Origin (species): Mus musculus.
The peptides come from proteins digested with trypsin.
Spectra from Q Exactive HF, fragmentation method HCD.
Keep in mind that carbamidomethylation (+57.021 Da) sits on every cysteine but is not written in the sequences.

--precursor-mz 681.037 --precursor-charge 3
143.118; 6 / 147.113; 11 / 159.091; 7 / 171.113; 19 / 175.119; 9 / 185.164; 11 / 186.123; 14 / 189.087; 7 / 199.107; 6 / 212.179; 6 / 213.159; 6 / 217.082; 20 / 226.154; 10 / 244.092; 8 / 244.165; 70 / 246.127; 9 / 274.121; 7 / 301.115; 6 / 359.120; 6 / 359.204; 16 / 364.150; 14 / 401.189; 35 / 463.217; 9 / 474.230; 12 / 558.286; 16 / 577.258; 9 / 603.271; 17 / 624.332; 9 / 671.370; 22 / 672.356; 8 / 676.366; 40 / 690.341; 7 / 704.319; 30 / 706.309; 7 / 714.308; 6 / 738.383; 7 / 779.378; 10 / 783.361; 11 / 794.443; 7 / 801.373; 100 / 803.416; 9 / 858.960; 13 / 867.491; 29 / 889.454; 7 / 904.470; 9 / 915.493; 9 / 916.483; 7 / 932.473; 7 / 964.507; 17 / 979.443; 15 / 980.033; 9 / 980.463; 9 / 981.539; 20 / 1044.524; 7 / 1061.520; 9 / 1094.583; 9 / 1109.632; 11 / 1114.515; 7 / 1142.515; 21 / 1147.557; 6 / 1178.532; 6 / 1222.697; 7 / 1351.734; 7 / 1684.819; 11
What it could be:
- IGGGEYIELKNPVIAQDPK (confidence 99%)
PTMs: none
Intensity explained: 47%
Protein: Titin (Ttn, A2ASS6)
Organism: Mus musculus
Neutral mass: 2040.089 Da
Annotation:
143.118; 6 <a2> / 147.113; 11 <y1> / 159.091; 7 <unknown> / 171.113; 19 <b2> / 175.119; 9 <unknown> / 185.164; 11 <int VI-CO> / 186.123; 14 <unknown> / 189.087; 7 <unknown> / 199.107; 6 <unknown> / 212.179; 6 <unknown> / 213.159; 6 <int VI> / 217.082; 20 <unknown> / 226.154; 10 <y2-H2O> / 244.092; 8 <int QD> / 244.165; 70 <y2> / 246.127; 9 <unknown> / 274.121; 7 <unknown> / 301.115; 6 <int GGGE> / 359.120; 6 <unknown> / 359.204; 16 <unknown> / 364.150; 14 <unknown> / 401.189; 35 <unknown> / 463.217; 9 <unknown> / 474.230; 12 <unknown> / 558.286; 16 <y5> / 577.258; 9 <b6> / 603.271; 17 <unknown> / 624.332; 9 <y17 3+> / 671.370; 22 <y6> / 672.356; 8 <unknown> / 676.366; 40 <unknown> / 690.341; 7 <b7> / 704.319; 30 <unknown> / 706.309; 7 <unknown> / 714.308; 6 <unknown> / 738.383; 7 <unknown> / 779.378; 10 <unknown> / 783.361; 11 <unknown> / 794.443; 7 <unknown> / 801.373; 100 <b8-H2O> / 803.416; 9 <unknown> / 858.960; 13 <unknown> / 867.491; 29 <y8> / 889.454; 7 <unknown> / 904.470; 9 <a9> / 915.493; 9 <unknown> / 916.483; 7 <unknown> / 932.473; 7 <b9> / 964.507; 17 <y18 2+> / 979.443; 15 <unknown> / 980.033; 9 <unknown> / 980.463; 9 <unknown> / 981.539; 20 <y9> / 1044.524; 7 <unknown> / 1061.520; 9 <unknown> / 1094.583; 9 <unknown> / 1109.632; 11 <y10> / 1114.515; 7 <unknown> / 1142.515; 21 <unknown> / 1147.557; 6 <unknown> / 1178.532; 6 <unknown> / 1222.697; 7 <y11> / 1351.734; 7 <y12> / 1684.819; 11 <unknown>
Likely interfering peptide: SEFVWSKDYVPTEDSPR (3+, m/z 681.32): y1 175.119, b2 217.082, y3 359.204, b3 364.150, b4 463.217, y4 474.230, y5 603.271, y6 704.319, b8 979.443, b9 1142.515, y10 1178.532